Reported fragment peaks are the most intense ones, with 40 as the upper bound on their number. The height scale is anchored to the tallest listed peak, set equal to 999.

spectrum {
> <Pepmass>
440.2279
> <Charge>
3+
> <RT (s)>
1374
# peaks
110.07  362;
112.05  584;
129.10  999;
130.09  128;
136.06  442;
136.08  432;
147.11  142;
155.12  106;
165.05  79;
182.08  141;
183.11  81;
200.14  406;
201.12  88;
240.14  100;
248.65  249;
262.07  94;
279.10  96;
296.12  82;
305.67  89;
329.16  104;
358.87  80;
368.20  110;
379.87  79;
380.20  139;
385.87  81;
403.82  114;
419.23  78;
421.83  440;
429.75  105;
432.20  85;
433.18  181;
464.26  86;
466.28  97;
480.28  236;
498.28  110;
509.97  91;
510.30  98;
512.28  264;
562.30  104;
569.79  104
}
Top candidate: RQM[Oxidation]KNIVHNY [very strong, 99%]
PTMs: oxidation on M3; Theoretical neutral mass: 1317.6612 Da; Explained intensity: 28%; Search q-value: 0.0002; Source protein: Epsin-1 (EPN1, Q9Y6I3); Species: Homo sapiens; Precursor neutral mass: 1317.662 Da
Identified fragments:
y1+ 182.08
y2+ 296.12
y3+ 433.18
y6++ 380.20
b3+ 432.20
b8++ 512.28
y2-NH3+ 279.10
b3-CH4SO+ 368.20
b5-NH3++ 329.16
internal NIVH 464.26
H immonium 110.07
Y immonium 136.08

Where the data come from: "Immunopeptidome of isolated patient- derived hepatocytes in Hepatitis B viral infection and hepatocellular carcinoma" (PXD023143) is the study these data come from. Sample organism: Homo sapiens. Conditions of this sample: extract: HLA-I bound peptides (immunoprecipitation). Undigested sample; no protease applied. Spectra were recorded on Orbitrap Fusion Lumos using HCD fragmentation.